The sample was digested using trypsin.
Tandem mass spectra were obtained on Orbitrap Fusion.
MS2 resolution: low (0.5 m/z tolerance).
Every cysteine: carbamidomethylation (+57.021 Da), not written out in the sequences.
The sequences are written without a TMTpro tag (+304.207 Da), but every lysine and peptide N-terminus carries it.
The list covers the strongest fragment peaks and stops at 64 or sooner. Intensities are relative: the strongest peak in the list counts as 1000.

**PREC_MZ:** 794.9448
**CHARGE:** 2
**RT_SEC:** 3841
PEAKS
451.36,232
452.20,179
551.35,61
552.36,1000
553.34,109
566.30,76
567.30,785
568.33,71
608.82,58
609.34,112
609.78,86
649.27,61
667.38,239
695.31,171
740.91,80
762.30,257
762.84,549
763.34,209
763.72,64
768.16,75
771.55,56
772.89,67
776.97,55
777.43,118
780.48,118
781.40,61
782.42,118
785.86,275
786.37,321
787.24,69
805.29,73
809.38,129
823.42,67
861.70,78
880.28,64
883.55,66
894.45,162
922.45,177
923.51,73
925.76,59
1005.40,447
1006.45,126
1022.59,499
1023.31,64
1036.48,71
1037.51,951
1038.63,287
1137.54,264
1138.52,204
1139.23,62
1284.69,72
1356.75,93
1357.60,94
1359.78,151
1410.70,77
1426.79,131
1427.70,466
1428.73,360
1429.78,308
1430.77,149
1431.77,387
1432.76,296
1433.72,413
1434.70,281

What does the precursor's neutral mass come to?
The expression (m/z − 1.00728) × 2 evaluates to 1587.875 Da.

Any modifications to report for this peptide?
None.

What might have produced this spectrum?
FDQNLDTK
Certainty: 99%

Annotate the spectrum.
451.36: y1, 552.36: y2, 780.48: y4, 894.45: y5, 1022.59: y6, 1137.54: y7, 567.30: b2, 695.31: b3, 809.38: b4, 922.45: b5, 1037.51: b6, 667.38: y3 or a3, 785.86: p-H2O++, 553.34: y2 isotope, 568.33: b2 isotope, 923.51: b5 isotope, 1038.63: b6 isotope

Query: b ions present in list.
b2, b3, b4, b5 and b6.

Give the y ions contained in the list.
y1, y2, y4, y5, y6 and y7.